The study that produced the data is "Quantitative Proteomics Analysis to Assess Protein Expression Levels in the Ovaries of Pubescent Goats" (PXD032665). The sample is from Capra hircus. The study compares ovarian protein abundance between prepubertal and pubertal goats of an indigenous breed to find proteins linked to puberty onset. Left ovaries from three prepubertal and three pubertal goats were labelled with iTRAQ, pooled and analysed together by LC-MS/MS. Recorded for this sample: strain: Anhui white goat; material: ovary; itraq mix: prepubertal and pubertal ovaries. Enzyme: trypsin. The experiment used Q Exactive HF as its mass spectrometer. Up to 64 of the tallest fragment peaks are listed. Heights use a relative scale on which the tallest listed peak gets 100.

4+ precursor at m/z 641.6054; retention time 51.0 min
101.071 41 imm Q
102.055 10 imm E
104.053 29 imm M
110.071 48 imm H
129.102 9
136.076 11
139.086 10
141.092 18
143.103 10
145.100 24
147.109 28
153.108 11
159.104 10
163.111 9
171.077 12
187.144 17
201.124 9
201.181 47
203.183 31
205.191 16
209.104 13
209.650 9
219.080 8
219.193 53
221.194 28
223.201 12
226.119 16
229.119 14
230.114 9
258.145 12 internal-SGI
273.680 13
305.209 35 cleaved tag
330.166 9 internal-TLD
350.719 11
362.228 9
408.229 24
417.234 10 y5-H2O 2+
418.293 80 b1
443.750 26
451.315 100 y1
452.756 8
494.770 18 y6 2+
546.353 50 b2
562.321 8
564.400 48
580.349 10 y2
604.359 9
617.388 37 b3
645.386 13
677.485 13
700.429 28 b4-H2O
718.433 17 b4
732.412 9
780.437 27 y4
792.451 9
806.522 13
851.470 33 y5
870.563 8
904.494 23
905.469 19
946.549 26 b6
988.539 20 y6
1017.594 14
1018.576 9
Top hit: (+304.21)-LQATLDMQSGIIHAAEEK(+304.21)
Chance of being right: 0.99
Chemical formula: C97[13C]14H187N29[15N]2O35S
Share of listed intensity explained: 47%
Bond coverage: 10 of 17
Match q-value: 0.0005
Species: Capra hircus
Order not shown by the fragments: L5-D6, M7-I12, A15-E16